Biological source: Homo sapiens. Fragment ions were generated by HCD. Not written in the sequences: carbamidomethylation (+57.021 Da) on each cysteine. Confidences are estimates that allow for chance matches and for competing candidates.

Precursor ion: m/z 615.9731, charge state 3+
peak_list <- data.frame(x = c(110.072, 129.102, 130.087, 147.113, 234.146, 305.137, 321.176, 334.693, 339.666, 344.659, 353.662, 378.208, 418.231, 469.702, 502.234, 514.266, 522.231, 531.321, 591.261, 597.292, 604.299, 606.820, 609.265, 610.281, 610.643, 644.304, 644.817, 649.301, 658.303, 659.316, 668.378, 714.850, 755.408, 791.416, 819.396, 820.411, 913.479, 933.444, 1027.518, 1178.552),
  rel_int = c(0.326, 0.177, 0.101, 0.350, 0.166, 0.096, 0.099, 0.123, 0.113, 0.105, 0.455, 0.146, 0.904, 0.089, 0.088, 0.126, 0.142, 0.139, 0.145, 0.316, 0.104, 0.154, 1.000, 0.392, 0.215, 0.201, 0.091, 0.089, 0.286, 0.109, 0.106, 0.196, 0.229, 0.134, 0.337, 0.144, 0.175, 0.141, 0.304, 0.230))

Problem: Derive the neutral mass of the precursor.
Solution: The calculation (m/z − 1.00728) × 3 returns 1844.897 Da.

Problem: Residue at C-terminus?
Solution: K, lysine.

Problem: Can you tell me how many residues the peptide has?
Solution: It contains 17 residues.

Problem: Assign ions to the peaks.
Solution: 147.113 y1 | 234.146 y2 | 321.176 y3 | 418.231 y4 | 531.321 y5 | 668.378 y6 | 334.693 y6 2+ | 755.408 y7 | 378.208 y7 2+ | 913.479 y9 | 1027.518 y10 | 514.266 y10 2+ | 522.231 b4 | 609.265 b5 | 305.137 b5 2+ | 353.662 b6 2+ | 819.396 b7 | 933.444 b8 | 1178.552 b11 | 658.303 b12 2+ | 714.850 b13 2+ | 129.102 y1-H2O | 130.087 y1-NH3 | 591.261 b5-H2O | 344.659 b6-H2O 2+ | 502.234 b9-NH3 2+ | 649.301 b12-H2O 2+ | 110.072 Imm-H

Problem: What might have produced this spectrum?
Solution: {"SRYDSPINSASHIPSSK": "near certain"}